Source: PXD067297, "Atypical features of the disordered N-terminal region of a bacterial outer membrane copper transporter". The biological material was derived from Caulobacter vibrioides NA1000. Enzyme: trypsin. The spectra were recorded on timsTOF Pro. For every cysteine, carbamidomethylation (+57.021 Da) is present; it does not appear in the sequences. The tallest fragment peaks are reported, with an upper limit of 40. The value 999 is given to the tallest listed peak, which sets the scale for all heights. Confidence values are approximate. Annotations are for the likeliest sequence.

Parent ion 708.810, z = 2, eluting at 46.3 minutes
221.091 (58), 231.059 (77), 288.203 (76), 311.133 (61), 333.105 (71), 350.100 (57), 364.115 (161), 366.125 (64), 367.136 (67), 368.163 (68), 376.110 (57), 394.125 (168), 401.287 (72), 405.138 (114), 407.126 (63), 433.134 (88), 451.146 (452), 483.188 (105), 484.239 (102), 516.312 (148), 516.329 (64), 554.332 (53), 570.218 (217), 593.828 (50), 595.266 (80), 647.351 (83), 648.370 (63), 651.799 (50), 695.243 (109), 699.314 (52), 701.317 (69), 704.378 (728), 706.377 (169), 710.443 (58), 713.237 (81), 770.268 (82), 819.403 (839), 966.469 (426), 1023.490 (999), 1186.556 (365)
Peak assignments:
288.203	y2
401.287	y3
516.312	y4
647.351	y5
704.378	y6
819.403	y7
966.469	y8
1023.490	y9
1186.556	y10
231.059	b2
394.125	b3
451.146	b4
713.237	b6
770.268	b7
376.110	b3-18
433.134	b4-18
366.125	a3
221.091	internal YG
368.163	internal YGF
483.188	internal DYGF
Assignment: DDYGFDGMDLIR
Confidence in the match: 0.99
Other candidates: none found
PTMs: none | Formula: C61H89N15O22S | Intensity explained: 74% | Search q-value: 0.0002 | Organism: Caulobacter vibrioides | Neutral mass: 1415.605 Da | Specificity: one end was not made by the enzyme